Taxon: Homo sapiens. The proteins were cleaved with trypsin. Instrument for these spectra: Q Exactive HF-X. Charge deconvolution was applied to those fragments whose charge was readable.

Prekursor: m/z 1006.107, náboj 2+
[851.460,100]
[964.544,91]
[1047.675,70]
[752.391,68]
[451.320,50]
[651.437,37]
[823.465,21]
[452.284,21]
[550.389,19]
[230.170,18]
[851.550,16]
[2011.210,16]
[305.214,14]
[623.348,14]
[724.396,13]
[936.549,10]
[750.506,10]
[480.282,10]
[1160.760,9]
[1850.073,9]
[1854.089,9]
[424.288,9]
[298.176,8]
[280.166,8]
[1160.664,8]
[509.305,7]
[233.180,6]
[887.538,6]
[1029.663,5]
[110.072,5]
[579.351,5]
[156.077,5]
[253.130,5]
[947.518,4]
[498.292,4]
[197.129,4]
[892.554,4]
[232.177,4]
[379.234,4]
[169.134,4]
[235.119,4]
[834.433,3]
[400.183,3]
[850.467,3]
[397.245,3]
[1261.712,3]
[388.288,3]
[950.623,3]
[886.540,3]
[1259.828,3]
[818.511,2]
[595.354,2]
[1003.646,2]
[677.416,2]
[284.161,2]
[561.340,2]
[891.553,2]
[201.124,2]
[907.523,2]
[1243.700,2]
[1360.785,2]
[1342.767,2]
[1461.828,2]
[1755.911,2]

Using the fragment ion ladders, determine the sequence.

Precursor m/z 1006.107 at 2+ works out to 2010.199 Da neutral mass.

Starting from water plus a proton (19.018), the y series reads from the C-terminus:
y1 451.320: +432.302 = K(+304.21)
y2 550.389: +99.069 = V
y3 651.437: +101.048 = T
y4 750.506: +99.069 = V
y5 851.550: +101.044 = T
y6 950.623: +99.073 = V
y7 1047.675: +97.052 = P
y8 1160.760: +113.085 = L/I
y9 1259.828: +99.068 = V
Going from the last y ion to the whole peptide (MH+): 751.38 = an open gap

b ions read from the N-terminal end; the starting point is a proton (1.007):
b1 452.284: +451.277 = F with the terminal +304.21
b2 509.305: +57.021 = G
b3 623.348: +114.043 = N
b4 752.391: +129.043 = E
b5 851.460: +99.069 = V
b6 964.544: +113.084 = L/I
b8 1160.664: +196.120 = perhaps P + V (order unknown)
b9 1261.712: +101.048 = T
b10 1360.785: +99.073 = V
b11 1461.828: +101.043 = T
Last b ion to MH+ minus water: 531.37 = perhaps K(+304.21) + V (order unknown)

Sequence matched: [TMTpro]-FGNEVIPVTVTVK[TMTpro] (theoretical mass 2010.201 Da). The steps do not tell L from I, so the letters chosen there are not shown by the ladders.

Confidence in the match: high, 99%
Interpreted peaks:
851.460 b5
964.544 b6
1047.675 y7
752.391 b4
451.320 y1
651.437 y3
823.465 a5
452.284 b1
550.389 y2
851.550 y5
2011.210 precursor
305.214 tag ion
623.348 b3
724.396 a4
936.549 a6
750.506 y4
1160.760 y8
424.288 a1
298.176 internal PVT
280.166 internal PVT-18
1160.664 b8
509.305 b2
1029.663 y7-18
947.518 b6-17
498.292 internal PVTVT
197.129 internal PV
169.134 internal PV-28
834.433 b5-17
400.183 internal GNEV
397.245 internal PVTV
1261.712 b9
950.623 y6
1259.828 y9
595.354 a3
201.124 internal VT
1243.700 b9-18
1360.785 b10
1342.767 b10-18
1461.828 b11